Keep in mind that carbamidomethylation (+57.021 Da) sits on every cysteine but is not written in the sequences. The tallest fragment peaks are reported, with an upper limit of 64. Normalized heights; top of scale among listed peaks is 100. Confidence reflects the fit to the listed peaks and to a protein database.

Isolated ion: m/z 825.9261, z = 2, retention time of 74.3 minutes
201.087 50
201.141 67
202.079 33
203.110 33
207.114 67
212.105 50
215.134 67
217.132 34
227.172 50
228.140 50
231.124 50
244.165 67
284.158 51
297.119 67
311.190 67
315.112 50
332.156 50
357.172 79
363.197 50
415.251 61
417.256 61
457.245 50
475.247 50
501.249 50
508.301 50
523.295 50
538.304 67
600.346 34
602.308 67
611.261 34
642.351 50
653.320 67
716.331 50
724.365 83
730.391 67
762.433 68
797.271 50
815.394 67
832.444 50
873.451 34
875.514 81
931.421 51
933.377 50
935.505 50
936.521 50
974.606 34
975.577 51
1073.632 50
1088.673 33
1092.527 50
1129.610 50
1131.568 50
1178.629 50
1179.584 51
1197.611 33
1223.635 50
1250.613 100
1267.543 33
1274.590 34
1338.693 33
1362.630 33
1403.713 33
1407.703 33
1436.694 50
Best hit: ITGEAENLVADFFPK (prob. 0.90)
PTMs: none
Precursor mass error: +4.6 ppm
Matched intensity: 14%
Bonds covered: 7 of 14
Precursor neutral mass: 1649.838 Da
Interpreted peaks: y2 (244.165), y4 (538.304), y5 (653.320), y6 (724.365), y8 (936.521), y10 (1179.584), b13 (1407.703), y13 (1436.694)

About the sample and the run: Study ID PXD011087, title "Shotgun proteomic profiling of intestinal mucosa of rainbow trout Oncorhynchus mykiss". The sample was taken from Oncorhynchus mykiss. Sample details: material: posterior intestinal mucosa; treatment: Yersinia ruckeri biotype 1 (CSF007-82) bath exposure; time: 3 days post exposure; extract: FASP tryptic digest. Peptides were generated by digestion with trypsin. The instrument was TripleTOF 5600.